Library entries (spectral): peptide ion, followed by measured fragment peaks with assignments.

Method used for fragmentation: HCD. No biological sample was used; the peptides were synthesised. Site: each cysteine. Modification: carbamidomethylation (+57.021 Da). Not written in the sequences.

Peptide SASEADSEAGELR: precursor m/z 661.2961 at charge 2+
126.055[3]  131.082[65] [a2]  141.066[3] [b2-H2O]  154.050[5]  158.092[4] [y1-NH3]
159.076[62] [b2]  171.076[9]  173.092[3] [internal EA-CO]  175.119[27] [y1]  181.061[2]
183.076[3] [internal EA-H2O]  185.056[2] [internal DS-H2O]  185.091[2]  187.071[5] [internal AD]  189.087[32] [internal SE-CO]
199.071[19] [internal SE-H2O]  200.102[2]  201.087[9] [internal EA]  202.082[3]  203.066[4] [internal DS]
210.087[2]  212.103[2]  217.082[57] [internal SE]  218.114[3] [a3]  228.098[29] [b3-H2O]
241.081[2]  242.113[3]  243.097[2]  246.108[22] [b3]  252.098[3]
256.093[2] [internal ADS-H2O]  258.108[5] [internal EAG]  268.094[3]  270.108[16] [internal ASE-H2O]  271.107[2]
271.176[8] [y2-NH3]  272.125[2]  274.103[3] [internal ADS]  286.104[3]  288.119[23] [internal ASE]
288.203[44] [y2]  294.108[3]  298.103[6] [internal EAD-H2O]  299.136[2]  300.156[2] [internal GEL]
311.134[2]  312.119[2]  314.098[3] [internal DSE-H2O]  316.113[3] [internal EAD]  329.146[7]
332.108[2] [internal DSE]  339.129[8]  341.146[3]  347.155[3] [a4]  357.140[20] [b4-H2O]
359.155[2] [internal ASEA]  367.124[4]  369.140[2]  372.188[2] [y7-H2O++]  375.151[6] [b4]
382.219[2]  383.158[3]  385.135[10]  387.150[2] [internal EAGE]  400.175[2]
401.170[2]  403.146[9] [internal SEAD]  410.167[3]  417.244[4] [y3]  428.178[7] [b5-H2O]
446.188[2] [b5]  454.154[2]  456.170[3]  457.240[4] [y4-NH3]  472.165[2]
474.186[4]  474.266[31] [y4]  496.171[2]  525.193[2]  528.278[4] [y5-NH3]
543.204[2] [b6-H2O]  545.304[66] [y5]  571.200[2]  589.214[2]  656.336[5] [y6-H2O]
674.347[26] [y6]  743.370[5] [y7-H2O]  744.356[2] [y7-NH3]  761.378[100] [y7]  804.384[3]
858.398[7] [y8-H2O]  859.383[5] [y8-NH3]  876.406[92] [y8]  919.409[3]  929.433[8] [y9-H2O]
947.442[95] [y9]  1058.474[8] [y10-H2O]  1076.485[22] [y10]  1145.502[4] [y11-H2O]  1163.517[29] [y11]
P(correct): 99%

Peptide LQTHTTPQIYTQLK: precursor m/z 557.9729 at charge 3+
110.071[3] [Imm-H]  115.087[15]  129.102[6] [y1-H2O]  130.086[3] [y1-NH3]  131.118[9]
136.076[17] [Imm-Y]  147.113[7] [y1]  198.124[5] [internal PQ-CO]  225.123[6] [b2-NH3]  226.118[24] [internal PQ]
230.113[8] [internal QT]  239.114[16] [internal TH]  242.150[16] [b2]  249.160[4] [internal IY-CO]  260.196[14] [y2]
277.154[5] [internal IY]  282.148[2] [b5-H2O++]  319.666[3]  322.148[3] [internal THT-H2O]  326.687[5] [y5++]
327.680[2]  332.673[6] [b6-H2O++]  339.204[4] [internal PQI]  340.161[6] [internal THT]  341.679[5] [b6++]
343.197[5] [b3]  368.194[6]  370.245[5] [y3-H2O]  371.229[7] [y3-NH3]  375.166[8] [internal YTQ-H2O]
376.210[2]  381.201[6] [b7-H2O++]  388.255[10] [y3]  389.712[3]  390.206[5] [b7++]
393.176[10] [internal YTQ]  398.719[24]  423.201[7]  432.222[2]  438.251[3] [y7-H2O++]
440.238[6]  441.210[4] [internal THTT]  445.228[8] [b8-H2O++]  451.188[2]  454.235[13] [b8++]
478.268[3]  480.257[6] [b4]  487.271[26] [y8-NH3++]  488.256[4]  489.304[43] [y4]
495.784[30] [y8++]  506.260[9] [internal QIYT]  510.777[3] [b9++]  534.231[4]  537.277[3]
551.255[3]  552.241[3]  563.294[5] [b5-H2O]  569.269[3]  581.303[9] [b5]
619.340[3]  620.317[6]  634.352[8] [y5-H2O]  636.351[3]  638.326[11]
646.331[11]  647.325[4]  652.366[100] [y5]  654.357[3] [a6]  664.341[32] [b6-H2O]
666.319[6]  682.351[39] [b6]  698.365[3]  706.881[5] [y12-H2O++]  707.370[5] [y12-NH3++]
715.885[4] [y12++]  731.367[3] [internal PQIYTQ]  735.373[3]  740.387[2]  747.448[3]
753.383[3]  761.405[3]  762.397[7]  765.450[68] [y6]  770.905[5] [y13-H2O++]
771.403[7] [y13-NH3++]  779.411[4] [b7]  794.368[4]  796.428[5]  876.482[16] [y7-NH3]
879.466[3] [a8]  889.450[6] [b8-H2O]  893.512[9] [y7]  902.452[3]  907.463[38] [b8]
955.525[7]  973.531[4] [y8-NH3]  990.560[13] [y8]  1020.542[7] [b9]  1192.652[4] [y10]
P(correct): 99%

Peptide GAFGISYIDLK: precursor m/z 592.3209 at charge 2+
101.071[5] [a2]  110.071[1]  120.081[100] [Imm-F]  120.090[4]  127.787[1]
129.065[5] [b2]  129.102[6] [y1-H2O]  130.085[3] [y1-NH3]  136.074[3] [Imm-Y]  143.117[2] [internal GI-CO]
147.113[12] [y1]  169.132[1]  171.111[2] [internal GI]  173.091[2]  173.127[2] [internal IS-CO]
177.101[4] [internal FG-CO]  186.087[2]  191.117[3] [internal AF-CO]  197.128[5]  201.122[3] [internal IS]
205.097[12] [internal FG]  217.132[2]  219.111[2] [internal AF]  222.122[3]  223.104[2]
229.118[2] [internal ID]  231.113[7]  242.186[2] [y2-H2O]  244.119[2]  245.126[4]
249.158[1]  251.103[7] [internal SY]  258.121[3] [b3-H2O]  258.147[2]  260.197[26] [y2]
260.727[1]  262.117[3]  271.175[2]  273.159[1]  276.134[10] [b3]
288.132[4]  290.184[3]  299.170[3]  305.160[8] [a4]  318.180[3] [internal FGI]
319.166[1]  333.155[29] [b4]  344.197[4]  346.175[3] [internal ISY-H2O]  357.208[1] [y3-H2O]
364.185[4] [internal ISY]  368.293[1]  375.224[20] [y3]  387.205[1]  392.180[4] [internal YID]
400.233[3]  401.217[4]  403.195[5]  405.217[2]  418.245[12] [a5]
421.207[2] [internal GISY]  425.457[1]  426.246[1] [y7++]  446.242[2] [b5]  452.283[1]
455.191[1]  461.202[3]  477.269[2] [internal ISYI]  479.213[14] [internal SYID]  483.287[2]
488.307[12] [y4]  505.272[1]  518.225[1]  528.292[3] [y9++]  533.273[2] [b6]
534.290[2]  546.285[1]  564.297[2]  574.287[2]  583.319[5] [precursor-H2O++]
587.514[1]  631.307[3]  649.318[6]  651.371[18] [y5]  695.448[2]
702.329[1]  720.387[2] [y6-H2O]  738.402[90] [y6]  762.406[2]  778.376[1]
796.397[1]  833.478[1] [y7-H2O]  851.486[24] [y7]  890.495[2] [y8-H2O]  899.521[2]
908.508[70] [y8]  918.464[1]  938.540[2]  983.504[2]  1055.579[11] [y9]
P(correct): 99%